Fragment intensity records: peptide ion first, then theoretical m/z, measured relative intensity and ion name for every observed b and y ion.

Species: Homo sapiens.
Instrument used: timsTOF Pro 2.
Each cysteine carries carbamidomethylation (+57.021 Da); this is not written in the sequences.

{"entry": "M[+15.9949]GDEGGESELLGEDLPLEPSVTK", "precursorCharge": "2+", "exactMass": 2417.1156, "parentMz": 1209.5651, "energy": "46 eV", "mz_array": [248.160,320.091,449.134,506.155,531.314,563.177,660.356,692.219,773.440,779.251,870.493,908.294,983.577,1021.378,1098.604,1134.462,1284.668,1397.752], "intensity_array": [535,155,634,578,1000,352,282,296,310,578,662,549,408,831,155,451,282,380], "annotation": ["y2","b3","b4","b5","y5","b6","y6","b7","y7","b8","y8","b9","y9","b10","y10","b11","y12","y13"]}

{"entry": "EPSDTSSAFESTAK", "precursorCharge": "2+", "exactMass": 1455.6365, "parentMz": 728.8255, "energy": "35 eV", "mz_array": [314.135,406.230,530.209,535.272,682.341,753.378,775.310,840.410,927.442,1028.490,1143.516,1230.548], "intensity_array": [252,117,107,1000,738,272,204,369,243,223,233,214], "annotation": ["b3","y4","b5","y5","y6","y7","b8","y8","y9","y10","y11","y12"]}

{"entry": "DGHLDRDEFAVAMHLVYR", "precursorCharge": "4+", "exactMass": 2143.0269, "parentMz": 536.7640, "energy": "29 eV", "mz_array": [212.103,310.115,338.182,344.200,405.180,423.199,437.251,445.239,469.702,494.773,538.226,543.236,550.335,578.755,603.826,628.289,663.807,687.394,818.434,889.471,917.967,938.396,985.465], "intensity_array": [254,312,138,376,286,217,561,63,291,212,111,307,492,1000,196,307,423,349,116,153,217,122,111], "annotation": ["b4 2+","b3","y2","y5 2+","b7 2+","b4","y3","y7 2+","b8 2+","y8 2+","b5","b9 2+","y4","b10 2+","y10 2+","b11 2+","b12 2+","y5","y6","y7","y15 2+","b8","b17 2+"]}

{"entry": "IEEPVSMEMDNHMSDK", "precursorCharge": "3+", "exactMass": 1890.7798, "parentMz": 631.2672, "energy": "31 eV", "mz_array": [243.134,309.139,349.172,372.177,480.212,553.716,617.271,619.236,662.752,712.286,731.314,760.813,786.370,825.334,846.341,889.855,977.382,1106.424,1237.465,1324.497], "intensity_array": [966,500,271,525,356,458,203,373,619,322,381,1000,203,212,220,220,381,212,102,203], "annotation": ["b2","y5 2+","y3","b3","y4","y9 2+","y5","y10 2+","y11 2+","y12 2+","y6","y13 2+","b7","y14 2+","y7","y15 2+","y8","y9","y10","y11"]}

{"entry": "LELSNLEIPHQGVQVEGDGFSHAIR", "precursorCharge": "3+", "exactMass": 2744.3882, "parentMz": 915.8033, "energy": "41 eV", "mz_array": [243.134,356.218,359.240,394.214,443.250,451.728,480.238,496.299,544.760,557.293,583.331,658.323,666.351,670.377,715.886,730.399,736.368,779.915,787.421,799.420,800.397,868.927,902.448,912.504,917.453,959.469,973.995,979.995,1038.516,1088.512,1095.059,1146.615,1152.080,1187.580,1195.596,1252.138], "intensity_array": [357,557,486,657,743,428,186,386,371,872,686,1000,329,314,486,714,529,729,486,386,800,614,157,557,486,357,300,814,543,171,443,186,643,314,686,557], "annotation": ["b2","b3","y3","y7 2+","b4","y8 2+","y9 2+","y4","y10 2+","b5","y5","y12 2+","b12 2+","b6","b13 2+","y6","y14 2+","b14 2+","y7","b7","y15 2+","y16 2+","y8","b8","y17 2+","y9","y18 2+","b18 2+","y19 2+","y10","y20 2+","b10","y21 2+","y11","y22 2+","y23 2+"]}